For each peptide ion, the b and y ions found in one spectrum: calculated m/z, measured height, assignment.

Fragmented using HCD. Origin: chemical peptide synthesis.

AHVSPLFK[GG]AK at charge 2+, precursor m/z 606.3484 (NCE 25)
147.113 4 y_1
209.103 97 b_2
218.150 4 y_2
308.172 62 b_3
395.204 27 b_4
409.250 1 y_6²⁺
460.288 5 y_3
492.257 1 b_5
570.830 26 y_9²⁺
605.341 2 b_6
607.356 4 y_4
720.440 1 y_5
752.409 4 b_7
817.493 51 y_6
904.525 100 y_7
994.547 4 b_8
1003.594 98 y_8
1065.584 3 b_9

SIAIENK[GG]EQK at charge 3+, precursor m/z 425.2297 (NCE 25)
147.113 76 y_1
201.123 53 b_2
272.160 14 b_3
275.171 12 y_2
323.680 2 y_4²⁺
380.701 3 y_5²⁺
404.214 9 y_3
445.222 22 y_6²⁺
500.259 3 b_8²⁺
501.764 31 y_7²⁺
537.283 100 y_8²⁺
593.825 3 y_9²⁺
646.352 17 y_4
760.395 38 y_5
889.437 80 y_6
1002.521 1 y_7

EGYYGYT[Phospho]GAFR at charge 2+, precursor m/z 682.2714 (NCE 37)
175.119 52 y_1
187.071 48 b_2
322.187 20 y_2
350.135 30 b_3
393.224 12 y_3
450.246 100 y_4
851.345 35 y_7
1014.408 13 y_8

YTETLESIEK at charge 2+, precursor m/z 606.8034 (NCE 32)
147.113 16 y_1
265.118 55 b_2
276.155 27 y_2
359.703 2 y_6²⁺
389.239 17 y_3
394.161 3 b_3
476.271 58 y_4
495.209 4 b_4
605.314 47 y_5
718.398 39 y_6
819.446 74 y_7
948.488 100 y_8
1049.536 48 y_9

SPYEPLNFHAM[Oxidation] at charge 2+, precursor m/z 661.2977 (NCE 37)
166.053 18 y_1
185.092 100 b_2
237.090 19 y_2
348.155 67 b_3
374.149 74 y_3
423.202 11 y_7²⁺
477.198 26 b_4
521.218 25 y_4
574.251 2 b_5
635.261 29 y_5
748.345 16 y_6
845.397 78 y_7
948.446 3 b_8
974.440 9 y_8
1137.503 8 y_9

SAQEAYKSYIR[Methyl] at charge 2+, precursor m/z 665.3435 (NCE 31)
159.076 25 b_2
189.135 25 y_1
287.135 27 b_3
302.219 4 y_2
340.708 3 y_5²⁺
416.178 21 b_4
422.240 2 y_6²⁺
457.758 12 y_7²⁺
465.282 13 y_3
487.215 20 b_5
522.280 20 y_8²⁺
552.314 64 y_4
586.309 52 y_9²⁺
621.828 32 y_10²⁺
650.278 6 b_6
680.409 65 y_5
843.472 98 y_6
865.405 2 b_8
914.509 100 y_7
1043.552 81 y_8
1141.552 2 b_10
1171.611 17 y_9

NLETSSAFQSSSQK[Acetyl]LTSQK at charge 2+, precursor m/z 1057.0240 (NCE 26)
228.134 48 b_2
357.177 35 b_3
362.203 34 y_3
458.225 15 b_4
463.251 48 y_4
576.335 32 y_5
703.326 12 b_7
746.441 10 y_6
961.531 15 y_8
978.453 12 b_9
1048.563 41 y_9
1135.595 100 y_10
1263.654 85 y_11
1410.722 71 y_12
1481.759 42 y_13
1568.792 33 y_14
1756.871 15 y_16

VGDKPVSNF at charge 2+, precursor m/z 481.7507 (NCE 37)
157.097 31 b_2
166.086 100 y_1
272.124 19 b_3
280.129 17 y_2
367.161 8 y_3
400.219 29 b_4
497.272 45 b_5
563.282 52 y_5
596.340 26 b_6
683.372 25 b_7
691.377 12 y_6
797.415 15 b_8
806.404 8 y_7
863.426 31 y_8

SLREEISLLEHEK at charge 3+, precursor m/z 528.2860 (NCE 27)
147.113 7 y_1
201.123 10 b_2
207.111 2 y_3²⁺
271.632 2 y_4²⁺
276.155 9 y_2
308.158 11 b_5²⁺
328.174 24 y_5²⁺
357.224 2 b_3
364.701 8 b_6²⁺
384.716 24 y_6²⁺
408.217 23 b_7²⁺
413.214 20 y_3
428.232 36 y_7²⁺
464.759 9 b_8²⁺
484.774 6 y_8²⁺
486.267 3 b_4
521.301 3 b_9²⁺
542.257 55 y_4
615.310 70 b_5
654.351 8 b_11²⁺
655.341 100 y_5
691.867 7 y_11²⁺
718.873 10 b_12²⁺
728.394 47 b_6
748.409 2 y_12²⁺
768.425 38 y_6
815.426 55 b_7
855.457 51 y_7
928.510 34 b_8
968.541 2 y_8
1041.594 3 b_9
1170.636 4 b_10

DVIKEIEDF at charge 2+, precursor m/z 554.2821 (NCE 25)
166.086 97 y_1
215.103 52 b_2
281.113 68 y_2
328.187 11 b_3
410.156 9 y_3
447.234 6 y_7²⁺
585.324 15 b_5
698.408 32 b_6
780.377 38 y_6
827.451 56 b_7
893.461 100 y_7
942.478 93 b_8

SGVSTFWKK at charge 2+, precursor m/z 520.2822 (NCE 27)
145.061 9 b_2
147.113 15 y_1
244.129 26 b_3
275.208 10 y_2
331.161 6 b_4
398.721 15 y_6²⁺
432.209 1 b_5
448.255 30 y_7²⁺
461.287 8 y_3
476.766 22 y_8²⁺
579.277 2 b_6
608.355 14 y_4
709.403 22 y_5
765.357 3 b_7
796.435 100 y_6
893.452 1 b_8
895.504 10 y_7
952.525 2 y_8

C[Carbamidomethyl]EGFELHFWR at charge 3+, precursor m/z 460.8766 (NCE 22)
175.119 2 y_1
290.081 13 b_2
323.166 9 y_4²⁺
347.102 2 b_3
361.198 4 y_2
379.708 16 y_5²⁺
437.182 5 b_7²⁺
444.230 11 y_6²⁺
494.170 1 b_4
508.267 15 y_3
517.764 9 y_7²⁺
546.275 100 y_8²⁺
610.796 16 y_9²⁺
623.213 4 b_5
645.326 7 y_4
736.297 1 b_6
758.410 2 y_5
887.452 2 y_6

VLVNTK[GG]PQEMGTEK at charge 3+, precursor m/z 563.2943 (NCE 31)
147.113 5 y_1
213.160 42 b_2
276.155 3 y_2
312.228 3 b_3
377.203 1 y_3
426.271 1 b_4
434.225 8 y_4
460.213 20 y_8²⁺
527.319 2 b_5
565.265 10 y_5
581.282 13 y_9²⁺
631.806 15 y_10²⁺
688.827 11 y_11²⁺
694.308 14 y_6
738.362 18 y_12²⁺
769.457 2 b_6
794.904 4 y_13²⁺
822.366 5 y_7
919.419 100 y_8
1161.557 5 y_9
1262.604 3 y_10
1376.647 1 y_11